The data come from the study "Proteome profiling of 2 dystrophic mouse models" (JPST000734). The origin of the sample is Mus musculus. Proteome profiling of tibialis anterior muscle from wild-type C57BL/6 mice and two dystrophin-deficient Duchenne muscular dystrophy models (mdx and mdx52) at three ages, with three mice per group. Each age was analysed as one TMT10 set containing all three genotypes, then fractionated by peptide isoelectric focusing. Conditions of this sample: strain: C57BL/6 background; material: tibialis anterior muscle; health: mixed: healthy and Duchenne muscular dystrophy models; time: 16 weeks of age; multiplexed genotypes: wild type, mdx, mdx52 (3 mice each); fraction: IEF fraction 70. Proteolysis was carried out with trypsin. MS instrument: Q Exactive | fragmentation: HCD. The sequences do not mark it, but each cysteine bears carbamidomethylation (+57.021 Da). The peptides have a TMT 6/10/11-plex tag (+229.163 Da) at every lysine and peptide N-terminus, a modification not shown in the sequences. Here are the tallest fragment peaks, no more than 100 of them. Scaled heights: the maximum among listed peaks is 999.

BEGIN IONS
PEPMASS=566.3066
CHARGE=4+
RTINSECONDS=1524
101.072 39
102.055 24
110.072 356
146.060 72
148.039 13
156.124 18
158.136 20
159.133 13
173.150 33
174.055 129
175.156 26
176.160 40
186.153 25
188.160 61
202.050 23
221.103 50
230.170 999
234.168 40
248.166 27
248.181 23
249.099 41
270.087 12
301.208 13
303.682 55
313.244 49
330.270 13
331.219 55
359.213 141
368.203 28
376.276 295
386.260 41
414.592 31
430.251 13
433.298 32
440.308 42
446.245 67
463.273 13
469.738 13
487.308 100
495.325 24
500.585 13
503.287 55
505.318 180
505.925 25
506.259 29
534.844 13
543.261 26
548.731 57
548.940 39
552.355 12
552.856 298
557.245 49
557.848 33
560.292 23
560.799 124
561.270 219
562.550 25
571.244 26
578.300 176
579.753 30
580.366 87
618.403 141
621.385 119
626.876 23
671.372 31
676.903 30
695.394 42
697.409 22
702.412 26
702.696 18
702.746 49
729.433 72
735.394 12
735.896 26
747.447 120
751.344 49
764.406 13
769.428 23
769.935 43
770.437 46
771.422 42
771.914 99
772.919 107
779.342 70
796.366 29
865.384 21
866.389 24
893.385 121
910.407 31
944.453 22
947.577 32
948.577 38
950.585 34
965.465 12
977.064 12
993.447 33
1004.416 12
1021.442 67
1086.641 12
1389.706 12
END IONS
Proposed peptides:
1. ESDW(diox)NQHKELEK: 0.90
PTMs: dioxidation on W4; Backbone bonds with an ion: 11 of 11; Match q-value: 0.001; Protein: Myc box-dependent-interacting protein 1 (Bin1, O08539); Species: Mus musculus
Matched peaks:
376.276	y_1
505.318	y_2
618.403	y_3
747.447	y_4
552.856	y_5^2
621.385	y_6^2
414.592	y_6^3
359.213	b_1
446.245	b_2
561.270	b_3
779.342	b_4
893.385	b_5
1021.442	b_6
579.753	b_7^2
505.925	b_8^3
548.940	b_9^3
487.308	y_2-H2O
729.433	y_4-H2O
676.903	y_7-NH3^2
543.261	b_3-H2O
1004.416	b_6-NH3
571.244	b_7-NH3^2
331.219	a_1
751.344	a_4
865.384	a_5
993.447	a_6
495.325	internal HK
101.072	Q immonium
102.055	E immonium
110.072	H immonium
230.170	tag ion
506.259	b_8^3+i